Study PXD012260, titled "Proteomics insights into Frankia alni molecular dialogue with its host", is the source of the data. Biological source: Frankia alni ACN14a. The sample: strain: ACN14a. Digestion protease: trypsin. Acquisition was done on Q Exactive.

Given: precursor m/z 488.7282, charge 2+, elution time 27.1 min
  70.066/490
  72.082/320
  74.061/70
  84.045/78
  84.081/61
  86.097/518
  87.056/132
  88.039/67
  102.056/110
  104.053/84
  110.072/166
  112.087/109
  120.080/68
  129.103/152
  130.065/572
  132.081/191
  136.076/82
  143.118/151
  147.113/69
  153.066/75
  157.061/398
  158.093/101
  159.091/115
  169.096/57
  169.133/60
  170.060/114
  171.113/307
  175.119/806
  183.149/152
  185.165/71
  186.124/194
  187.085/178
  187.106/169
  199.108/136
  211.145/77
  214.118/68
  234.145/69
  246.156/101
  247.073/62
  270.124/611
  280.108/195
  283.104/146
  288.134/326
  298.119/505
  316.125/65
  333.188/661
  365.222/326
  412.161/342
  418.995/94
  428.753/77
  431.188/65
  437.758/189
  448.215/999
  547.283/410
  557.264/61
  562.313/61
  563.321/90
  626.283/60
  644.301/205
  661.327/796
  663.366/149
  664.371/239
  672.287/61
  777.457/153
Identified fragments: 72.082: immonium V | 84.045: immonium E-H2O | 87.056: immonium N | 88.039: immonium D | 102.056: a1 | 112.087: immonium R-NH3 | 158.093: y1-NH3 | 159.091: immonium W | 175.119: y1 | 186.124: internal-NV-CO | 214.118: internal-NV | 246.156: y2 | 288.134: a2 | 298.119: b2-H2O | 316.125: b2 | 333.188: y3 | 412.161: b3-H2O | 431.188: y4-NH3 | 448.215: y4 | 547.283: y5 | 644.301: y6-NH3 | 661.327: y6
Assignment: EWNVDSAR
Posterior probability: 99%
Mass error: +0.9 ppm; Cleavages seen: 6 of 7; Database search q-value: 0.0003; Precursor neutral mass: 975.442 Da